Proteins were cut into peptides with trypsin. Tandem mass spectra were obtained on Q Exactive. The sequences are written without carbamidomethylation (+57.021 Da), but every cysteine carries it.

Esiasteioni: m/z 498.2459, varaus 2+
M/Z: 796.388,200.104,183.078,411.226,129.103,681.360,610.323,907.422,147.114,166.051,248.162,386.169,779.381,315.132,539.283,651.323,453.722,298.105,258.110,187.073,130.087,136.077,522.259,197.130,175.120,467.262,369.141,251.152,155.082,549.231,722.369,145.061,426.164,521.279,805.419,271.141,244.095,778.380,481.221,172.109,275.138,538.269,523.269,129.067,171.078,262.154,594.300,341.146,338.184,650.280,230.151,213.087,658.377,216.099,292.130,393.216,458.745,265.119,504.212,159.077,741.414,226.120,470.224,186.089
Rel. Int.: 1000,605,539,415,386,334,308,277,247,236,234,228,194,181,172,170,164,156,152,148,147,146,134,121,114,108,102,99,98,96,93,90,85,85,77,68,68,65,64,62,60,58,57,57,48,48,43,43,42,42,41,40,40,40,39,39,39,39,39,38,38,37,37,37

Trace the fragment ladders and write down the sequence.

The precursor appears at m/z 498.2459 with charge 2+; its neutral mass is 994.477 Da.

Reading the y ions from the C-terminus, with water plus a proton (19.018) as the start:
y1 147.114: +128.096 = K
y2 248.162: +101.048 = T
y3 411.226: +163.064 = Y
y4 539.283: +128.057 = Q
y5 610.323: +71.040 = A
y6 681.360: +71.037 = A
y7 796.388: +115.028 = D
Gap from the last y ion to MH+: 199.10 = a gap, perhaps A + Q

Take a proton (1.007) as the start and read the b series from the N-terminus:
b2 200.104: +199.097 = a gap, perhaps A + Q
b3 315.132: +115.028 = D
b4 386.169: +71.037 = A

Reading, N- to C-terminus: {199.097}DAAQYTK (unresolved stretches are given as masses).

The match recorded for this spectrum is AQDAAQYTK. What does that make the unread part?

AQ weighs 199.096, for the gap of 199.097.
Calculated mass 994.472 Da; observed 994.477 Da.

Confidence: confident, 99%
Labelled peaks: 129.103: y1-H2O; 130.087: y1-NH3; 136.077: Y immonium; 147.114: y1; 159.077: int. DA-CO; 172.109: a2; 183.078: b2-NH3; 187.073: int. DA; 200.104: b2; 216.099: int. QD-CO; 230.151: y2-H2O; 244.095: int. QD; 248.162: y2; 258.110: int. DAA; 265.119: int. YT; 271.141: int. AAQ; 292.130: int. QY; 298.105: b3-NH3; 315.132: b3; 369.141: b4-NH3; 386.169: b4; 393.216: y3-H2O; 411.226: y3; 453.722: y8-H2O 2+; 521.279: y4-H2O; 522.259: y4-NH3; 539.283: y4; 610.323: y5; 681.360: y6; 778.380: y7-H2O; 796.388: y7; 907.422: y8-NH3